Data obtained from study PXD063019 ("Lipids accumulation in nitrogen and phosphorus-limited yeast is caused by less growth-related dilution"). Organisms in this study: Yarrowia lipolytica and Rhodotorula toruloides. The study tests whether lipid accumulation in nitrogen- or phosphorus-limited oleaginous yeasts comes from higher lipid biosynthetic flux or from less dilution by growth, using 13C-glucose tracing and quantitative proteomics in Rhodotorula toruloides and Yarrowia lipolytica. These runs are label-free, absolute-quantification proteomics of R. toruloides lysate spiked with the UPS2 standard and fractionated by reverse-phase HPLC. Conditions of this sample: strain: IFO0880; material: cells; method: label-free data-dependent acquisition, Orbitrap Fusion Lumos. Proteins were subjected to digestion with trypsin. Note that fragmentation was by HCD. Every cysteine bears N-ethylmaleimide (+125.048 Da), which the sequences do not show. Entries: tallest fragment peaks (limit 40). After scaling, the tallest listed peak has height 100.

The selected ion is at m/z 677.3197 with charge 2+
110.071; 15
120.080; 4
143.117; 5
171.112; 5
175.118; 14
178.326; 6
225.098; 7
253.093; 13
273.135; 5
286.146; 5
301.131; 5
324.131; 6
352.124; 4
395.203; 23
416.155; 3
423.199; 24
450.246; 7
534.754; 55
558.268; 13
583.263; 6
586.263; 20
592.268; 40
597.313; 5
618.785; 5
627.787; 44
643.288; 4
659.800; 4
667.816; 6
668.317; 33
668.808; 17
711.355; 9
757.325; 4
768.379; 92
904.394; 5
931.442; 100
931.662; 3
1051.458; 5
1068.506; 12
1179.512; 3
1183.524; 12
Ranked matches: {"VADHYGNFFQR": "99%"}
Chemical formula: C62H84N18O17
Theoretical neutral mass: 1352.6262 Da
Mass error: -1.0 ppm
Matched intensity: 96%
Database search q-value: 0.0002
Neutral mass: 1352.625 Da
Order not shown by the fragments: none
Annotation: 175.118 -> y1, 450.246 -> y3, 597.313 -> y4, 711.355 -> y5, 768.379 -> y6, 931.442 -> y7, 1068.506 -> y8, 534.754 -> y8(2+), 1183.524 -> y9, 592.268 -> y9(2+), 627.787 -> y10(2+), 171.112 -> b2, 423.199 -> b4, 586.263 -> b5, 643.288 -> b6, 757.325 -> b7, 904.394 -> b8, 1051.458 -> b9, 1179.512 -> b10, 583.263 -> y9-H2O(2+), 618.785 -> y10-H2O(2+), 143.117 -> a2, 395.203 -> a4, 558.268 -> a5, 668.317 -> precursor-H2O(2+), 668.808 -> precursor-NH3(2+), 225.098 -> DH-CO internal, 253.093 -> DH internal, 273.135 -> HY-CO internal, 301.131 -> HY internal, 324.131 -> ADH internal, 416.155 -> DHY internal, 110.071 -> imm H, 120.080 -> imm F